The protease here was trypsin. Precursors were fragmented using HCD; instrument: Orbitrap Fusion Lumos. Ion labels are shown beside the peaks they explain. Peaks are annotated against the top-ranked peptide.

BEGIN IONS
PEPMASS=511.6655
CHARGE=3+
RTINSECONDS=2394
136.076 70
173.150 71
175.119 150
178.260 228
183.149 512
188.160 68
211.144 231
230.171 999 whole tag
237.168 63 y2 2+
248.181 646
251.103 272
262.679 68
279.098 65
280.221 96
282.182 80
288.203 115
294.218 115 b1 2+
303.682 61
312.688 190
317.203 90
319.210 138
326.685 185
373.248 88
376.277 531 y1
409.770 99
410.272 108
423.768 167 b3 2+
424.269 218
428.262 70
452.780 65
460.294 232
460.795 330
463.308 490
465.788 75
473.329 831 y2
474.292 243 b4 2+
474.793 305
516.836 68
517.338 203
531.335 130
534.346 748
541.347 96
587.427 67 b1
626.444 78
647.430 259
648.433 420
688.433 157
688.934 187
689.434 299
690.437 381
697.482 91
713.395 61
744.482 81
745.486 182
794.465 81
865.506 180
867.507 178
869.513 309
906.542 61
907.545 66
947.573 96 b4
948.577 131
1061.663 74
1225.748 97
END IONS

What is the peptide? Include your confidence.
[TMT6plex]-K[TMT6plex]MQTIPK[TMT6plex] - almost certain, 99%

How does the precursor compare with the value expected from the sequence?
Taking 511.6649 as the calculated m/z, the error equals +1.2 ppm.

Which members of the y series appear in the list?
y1 and y2.

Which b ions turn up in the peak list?
b1, b3 and b4.

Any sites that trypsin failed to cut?
Yes: after K1 (1 in all).